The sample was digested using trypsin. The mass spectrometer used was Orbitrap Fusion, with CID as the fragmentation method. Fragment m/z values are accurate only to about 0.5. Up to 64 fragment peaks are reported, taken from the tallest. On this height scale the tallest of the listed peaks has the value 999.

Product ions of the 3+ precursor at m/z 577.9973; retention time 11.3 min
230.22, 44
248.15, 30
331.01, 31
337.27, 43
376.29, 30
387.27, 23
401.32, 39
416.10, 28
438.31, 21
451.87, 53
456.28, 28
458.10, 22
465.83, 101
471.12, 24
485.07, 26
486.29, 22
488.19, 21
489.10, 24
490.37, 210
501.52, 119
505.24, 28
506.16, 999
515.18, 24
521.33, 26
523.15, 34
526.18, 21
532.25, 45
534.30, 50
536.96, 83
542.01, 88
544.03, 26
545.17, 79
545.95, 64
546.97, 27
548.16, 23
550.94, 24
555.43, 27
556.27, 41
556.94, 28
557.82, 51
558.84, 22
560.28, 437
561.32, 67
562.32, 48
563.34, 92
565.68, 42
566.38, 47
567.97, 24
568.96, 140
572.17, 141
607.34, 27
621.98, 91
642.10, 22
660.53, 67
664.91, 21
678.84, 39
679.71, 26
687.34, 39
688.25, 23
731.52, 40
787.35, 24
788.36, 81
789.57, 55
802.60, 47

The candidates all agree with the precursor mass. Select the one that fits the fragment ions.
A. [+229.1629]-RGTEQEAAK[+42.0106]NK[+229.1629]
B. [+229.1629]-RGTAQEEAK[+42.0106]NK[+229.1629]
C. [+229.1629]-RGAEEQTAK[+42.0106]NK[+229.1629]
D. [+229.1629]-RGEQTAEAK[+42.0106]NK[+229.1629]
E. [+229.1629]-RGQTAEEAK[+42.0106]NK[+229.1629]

Answer: A

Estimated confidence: confident
Assigned peaks: y(1) (376.29), b(6)^2+ (465.83), y(2) (490.37), b(7)^2+ (501.52), b(8)^2+ (536.96), precursor-H2O^3+ (572.17), b(9)^2+ (621.98), y(3) (660.53), y(4) (731.52), y(5) (802.60)